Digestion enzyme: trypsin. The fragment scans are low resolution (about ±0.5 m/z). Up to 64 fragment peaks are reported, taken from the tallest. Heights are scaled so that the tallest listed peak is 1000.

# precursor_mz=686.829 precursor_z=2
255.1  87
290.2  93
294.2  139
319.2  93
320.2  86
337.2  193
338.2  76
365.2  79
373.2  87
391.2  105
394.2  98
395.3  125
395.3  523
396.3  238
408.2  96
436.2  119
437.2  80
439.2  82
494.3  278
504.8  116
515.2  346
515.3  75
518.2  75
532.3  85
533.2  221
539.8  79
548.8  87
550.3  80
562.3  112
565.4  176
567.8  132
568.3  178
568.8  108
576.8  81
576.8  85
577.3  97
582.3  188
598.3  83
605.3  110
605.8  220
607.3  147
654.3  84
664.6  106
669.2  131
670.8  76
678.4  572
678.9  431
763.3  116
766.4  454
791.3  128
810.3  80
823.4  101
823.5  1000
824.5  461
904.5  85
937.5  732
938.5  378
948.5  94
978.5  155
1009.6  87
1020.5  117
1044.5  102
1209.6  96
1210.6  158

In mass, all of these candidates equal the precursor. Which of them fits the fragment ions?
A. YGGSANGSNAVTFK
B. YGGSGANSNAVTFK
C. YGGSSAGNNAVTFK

It's A: YGGSANGSNAVTFK. b and y ions that find a matching peak: 16 for A, 12 for B and 10 for C.

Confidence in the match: almost certain, 99%
Fragment annotation: 294.2 = y2, 395.3 = y3, 494.3 = y4, 565.4 = y5, 766.4 = y7, 823.5 = y8, 937.5 = y9, 504.8 = y10^2+, 576.8 = y12^2+, 1209.6 = y13, 605.3 = y13^2+, 365.2 = b4, 436.2 = b5, 550.3 = b6, 607.3 = b7, 978.5 = b11, 532.3 = b6-H2O, 533.2 = b6-NH3, 791.3 = b9-NH3, 337.2 = a4, 408.2 = a5, 824.5 = y8 M+1, 938.5 = y9 M+1